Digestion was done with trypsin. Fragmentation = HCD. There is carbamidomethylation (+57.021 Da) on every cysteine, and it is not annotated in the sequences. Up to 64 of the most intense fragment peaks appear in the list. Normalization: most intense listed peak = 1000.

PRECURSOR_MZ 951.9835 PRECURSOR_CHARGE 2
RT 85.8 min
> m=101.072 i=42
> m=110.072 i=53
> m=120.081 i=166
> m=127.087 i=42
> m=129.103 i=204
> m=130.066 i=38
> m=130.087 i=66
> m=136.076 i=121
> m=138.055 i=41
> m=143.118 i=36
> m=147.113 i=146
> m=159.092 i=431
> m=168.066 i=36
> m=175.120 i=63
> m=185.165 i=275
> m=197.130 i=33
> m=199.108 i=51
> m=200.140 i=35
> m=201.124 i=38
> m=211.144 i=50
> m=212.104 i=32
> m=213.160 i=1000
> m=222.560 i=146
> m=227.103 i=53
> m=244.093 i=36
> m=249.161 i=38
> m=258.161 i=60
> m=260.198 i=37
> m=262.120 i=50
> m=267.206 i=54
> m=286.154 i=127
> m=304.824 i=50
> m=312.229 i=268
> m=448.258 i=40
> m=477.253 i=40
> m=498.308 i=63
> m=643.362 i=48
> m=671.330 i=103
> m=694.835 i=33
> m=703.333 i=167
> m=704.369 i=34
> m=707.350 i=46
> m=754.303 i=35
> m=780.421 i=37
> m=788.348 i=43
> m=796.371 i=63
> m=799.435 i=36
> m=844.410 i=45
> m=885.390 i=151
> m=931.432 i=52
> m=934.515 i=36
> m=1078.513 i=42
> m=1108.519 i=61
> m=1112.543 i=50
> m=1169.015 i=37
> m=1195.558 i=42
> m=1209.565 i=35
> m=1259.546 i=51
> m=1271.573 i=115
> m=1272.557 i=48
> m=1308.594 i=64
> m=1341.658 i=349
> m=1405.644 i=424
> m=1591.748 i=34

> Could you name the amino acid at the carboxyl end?
K (lysine).

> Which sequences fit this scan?
VLVWPTEFSHWM[Oxidation]NIK
Match confidence: very strong
Alternative assignments: none close

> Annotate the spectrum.
immonium H (110.072); immonium F (120.081); y(1)-H2O (129.103); y(1)-NH3 (130.087); y(1) (147.113); immonium W (159.092); a(2) (185.165); int PT (199.108); b(2) (213.160); int VW-CO (258.161); y(2) (260.198); int VW (286.154); b(3) (312.229); b(4) (498.308); y(11)-CH4SO^2 (671.330); y(11)^2 (703.333); y(5) (707.350); y(12)^2 (796.371); y(6) (844.410); y(7) (931.432); y(8) (1078.513); y(10) (1308.594); y(11)-CH4SO (1341.658); y(11) (1405.644); y(12) (1591.748)

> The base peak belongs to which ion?
It is b(2) at m/z 213.160: the first 2 residues (VL), charge 1+.

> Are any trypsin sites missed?
No missed cleavages.

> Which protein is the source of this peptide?
UDP-glucuronosyltransferase 2B4 (UGT2B4, P06133), residues 26 to 40.

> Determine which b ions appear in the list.
b2, b3 and b4.